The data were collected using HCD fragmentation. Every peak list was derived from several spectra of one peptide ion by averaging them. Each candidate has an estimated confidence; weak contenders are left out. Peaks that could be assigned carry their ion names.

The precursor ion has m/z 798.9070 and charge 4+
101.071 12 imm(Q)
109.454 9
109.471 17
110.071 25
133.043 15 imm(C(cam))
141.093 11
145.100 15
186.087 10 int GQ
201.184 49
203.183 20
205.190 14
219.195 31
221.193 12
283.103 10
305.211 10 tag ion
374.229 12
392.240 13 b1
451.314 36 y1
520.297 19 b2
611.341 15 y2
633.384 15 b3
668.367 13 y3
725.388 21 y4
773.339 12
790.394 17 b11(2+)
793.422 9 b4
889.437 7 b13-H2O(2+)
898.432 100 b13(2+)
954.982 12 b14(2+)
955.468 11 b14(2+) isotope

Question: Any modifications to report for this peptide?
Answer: Yep: an iTRAQ 8-plex tag on the N-terminus, carbamidomethylation on C4, carbamidomethylation on C22 and an iTRAQ 8-plex tag on K23.

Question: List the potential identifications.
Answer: [+304.2054]-SQIC[+57.0215]MVGDRLDTDILFGQNGGC[+57.0215]K[+304.2054]
Chance of being right: 99%
Not ruled out: none

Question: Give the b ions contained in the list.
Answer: b1, b2, b3, b4, b11, b13 and b14.

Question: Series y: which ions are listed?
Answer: y1, y2, y3 and y4.